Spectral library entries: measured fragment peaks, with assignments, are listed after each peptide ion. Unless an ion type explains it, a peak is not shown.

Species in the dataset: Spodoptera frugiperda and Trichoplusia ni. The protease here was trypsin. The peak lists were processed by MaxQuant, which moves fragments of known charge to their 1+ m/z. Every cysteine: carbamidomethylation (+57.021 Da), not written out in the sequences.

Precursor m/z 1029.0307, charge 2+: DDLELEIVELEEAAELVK
129.102 (20.2%) y1-H2O
130.086 (23.9%) y1-NH3
147.113 (38.0%) y1
201.086 (6.4%) EA internal
201.124 (20.4%) DL-CO internal
215.139 (37.5%) LE-CO internal
225.123 (9.0%) LE-H2O internal
229.118 (25.4%) DL internal
231.060 (34.4%) b2
243.134 (100.0%) LE internal
246.181 (24.2%) y2
259.092 (7.7%) EE internal
272.125 (9.6%) EAA internal
316.150 (16.7%) a3
330.131 (7.5%) EEA internal
342.203 (10.4%) EIV internal
344.145 (75.7%) b3
354.166 (19.1%) ELE-H2O internal
356.219 (22.3%) LEL internal
358.161 (26.3%) DLE internal
359.266 (23.0%) y3
372.176 (24.3%) ELE internal
455.177 (28.1%) b4-H2O
471.243 (18.1%) DLEL internal
473.188 (83.1%) b4
485.263 (6.9%) LELE internal
488.309 (22.9%) y4
559.345 (18.1%) y5
586.269 (44.5%) b5
630.382 (26.9%) y6
697.308 (19.5%) b6-H2O
715.313 (55.2%) b6
759.417 (19.4%) y7
828.399 (7.0%) b7
888.464 (17.4%) y8
1001.546 (25.9%) y9
1130.595 (39.8%) y10
1229.668 (68.1%) y11
1342.746 (23.1%) y12
1471.791 (15.3%) y13
Confidence: 0.99

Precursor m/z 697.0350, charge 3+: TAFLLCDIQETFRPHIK
110.072 (7.4%) H immonium
120.081 (100.0%) F immonium
129.102 (10.4%) y1-H2O
130.086 (8.2%) y1-NH3
145.097 (41.3%) a2
147.113 (13.3%) y1
173.092 (38.1%) b2
199.181 (14.4%) LL-CO internal
201.123 (15.0%) DI-CO internal
227.176 (7.7%) LL internal
229.118 (8.3%) DI internal
233.165 (31.4%) FL-CO internal
235.120 (6.6%) PH internal
260.197 (6.7%) y2
261.159 (19.8%) FL internal
274.122 (7.4%) LC internal
276.065 (15.7%) CD internal
320.160 (30.2%) b3
389.148 (25.8%) LCD internal
494.307 (11.7%) y4
898.527 (13.5%) y7
1027.566 (23.2%) y8
1155.629 (24.8%) y9
1268.716 (7.6%) y10
1383.741 (13.2%) y11
1526.751 (8.3%) y12-NH3
1543.767 (30.2%) y12
1656.856 (25.5%) y13
1769.935 (10.6%) y14
Confidence: 0.99

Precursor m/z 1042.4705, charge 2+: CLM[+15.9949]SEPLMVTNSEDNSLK
129.102 (4.8%) y1-H2O
130.086 (3.5%) y1-NH3
133.043 (15.4%) a1
147.113 (6.6%) y1
183.149 (5.9%) PL-CO internal
211.144 (9.3%) PL internal
217.064 (9.7%) M[+15.9949]S-H2O internal
235.075 (17.0%) M[+15.9949]S internal
246.127 (41.4%) a2
260.197 (3.2%) y2
261.127 (3.3%) LM[+15.9949] internal
274.123 (39.3%) b2
342.183 (8.7%) PLM internal
346.107 (9.1%) M[+15.9949]SE-H2O internal
347.228 (4.7%) y3
357.159 (20.2%) b3-CH4SO
364.117 (14.1%) M[+15.9949]SE internal
403.145 (5.8%) b3-H2O
421.157 (47.5%) b3
441.253 (4.7%) PLMV internal
461.271 (12.6%) y4
490.179 (16.0%) b4-H2O
508.190 (7.3%) b4
573.232 (4.0%) b5-CH4SO
576.302 (8.9%) y5
609.236 (5.8%) a5
619.221 (14.6%) b5-H2O
637.233 (6.1%) b5
705.348 (4.6%) y6
792.372 (12.9%) y7
889.388 (3.7%) y8-NH3
906.413 (14.9%) y8
989.452 (3.1%) y9-H2O
990.444 (4.3%) y9-NH3
1007.464 (39.0%) y9
1106.534 (24.2%) y10
1237.575 (21.3%) y11
1350.653 (5.1%) y12
1429.713 (3.3%) y13-H2O
1430.690 (9.1%) y13-NH3
1447.709 (100.0%) y13
1576.757 (4.4%) y14
1663.791 (5.0%) y15
Confidence: 0.99